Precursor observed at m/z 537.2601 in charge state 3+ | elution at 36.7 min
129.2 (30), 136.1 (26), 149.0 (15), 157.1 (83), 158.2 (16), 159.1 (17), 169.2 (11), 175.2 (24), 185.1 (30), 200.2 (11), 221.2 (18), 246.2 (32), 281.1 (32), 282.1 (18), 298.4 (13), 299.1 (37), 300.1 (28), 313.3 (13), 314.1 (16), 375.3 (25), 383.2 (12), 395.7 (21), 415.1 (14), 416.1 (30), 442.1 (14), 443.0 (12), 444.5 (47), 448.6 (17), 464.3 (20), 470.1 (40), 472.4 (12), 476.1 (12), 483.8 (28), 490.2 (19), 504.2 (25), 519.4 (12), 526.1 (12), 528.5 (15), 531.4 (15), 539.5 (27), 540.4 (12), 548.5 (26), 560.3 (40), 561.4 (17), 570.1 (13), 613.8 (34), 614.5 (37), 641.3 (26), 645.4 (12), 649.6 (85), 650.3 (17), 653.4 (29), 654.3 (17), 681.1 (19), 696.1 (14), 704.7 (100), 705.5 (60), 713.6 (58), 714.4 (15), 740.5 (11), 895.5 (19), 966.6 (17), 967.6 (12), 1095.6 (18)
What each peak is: 175.2 -> y1 +R, 246.2 -> y2 +A, 375.3 -> y3 +E, 490.2 -> y4 +D, 653.4 -> y5 +Y, 895.5 -> y7 +NK, 448.6 -> y7 2+, 966.6 -> y8 +A, 483.8 -> y8 2+, 1095.6 -> y9 +E, 548.5 -> y9 2+, 613.8 -> y10 2+ +M, 649.6 -> y11 2+ +A, 713.6 -> y12 2+ +Q, 476.1 -> y12 3+, 185.1 -> b2 +AL, 313.3 -> b3 +Q, 415.1 -> b8 2+, 157.1 -> a2 or y1-H2O, 531.4 -> p-H2O 3+, 136.1 -> immonium Y, 967.6 -> y8 13C
Top candidate: ALQAMEANKYDEAR
Confidence: 0.99
Monoisotopic mass: 1608.7566 Da
Precursor mass error: +1.2 ppm
Bonds covered: 12 of 13
Observed mass: 1608.758 Da

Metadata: The peptides come from proteins digested with trypsin. Fragment spectra were generated by HCD and measured on Orbitrap Fusion. Fragment m/z values are accurate only to about 0.5.